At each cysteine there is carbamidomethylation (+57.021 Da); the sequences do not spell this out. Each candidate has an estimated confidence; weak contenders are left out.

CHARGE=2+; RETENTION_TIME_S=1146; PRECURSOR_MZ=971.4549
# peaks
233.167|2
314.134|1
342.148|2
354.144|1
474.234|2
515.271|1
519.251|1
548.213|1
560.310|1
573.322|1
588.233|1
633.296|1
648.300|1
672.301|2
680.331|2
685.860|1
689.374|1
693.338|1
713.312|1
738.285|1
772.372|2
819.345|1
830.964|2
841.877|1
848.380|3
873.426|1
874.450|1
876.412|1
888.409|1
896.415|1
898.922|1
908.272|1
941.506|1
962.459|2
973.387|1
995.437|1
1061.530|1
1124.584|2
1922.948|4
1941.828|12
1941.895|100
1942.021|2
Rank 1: FPGAEQTYTVEAMVQDR
Assignment confidence: tentative, 60%
Close rivals: none close
Observed mass: 1940.895 Da
Matched peaks: 474.234 y8^2+; 648.300 y11-NH3^2+; 713.312 b7-H2O; 848.380 y7; 962.459 parent-H2O^2+; 995.437 b9; 1941.895 parent

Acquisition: Species of origin: Akkermansia muciniphila ATCC BAA-835. The sample: strain: ATCC BAA-835; treatment: monoculture; medium: BHI base medium; material: cell pellet; time: 24 h. Peptides were produced with trypsin as the protease. Measurements were performed with timsTOF Pro as the instrument.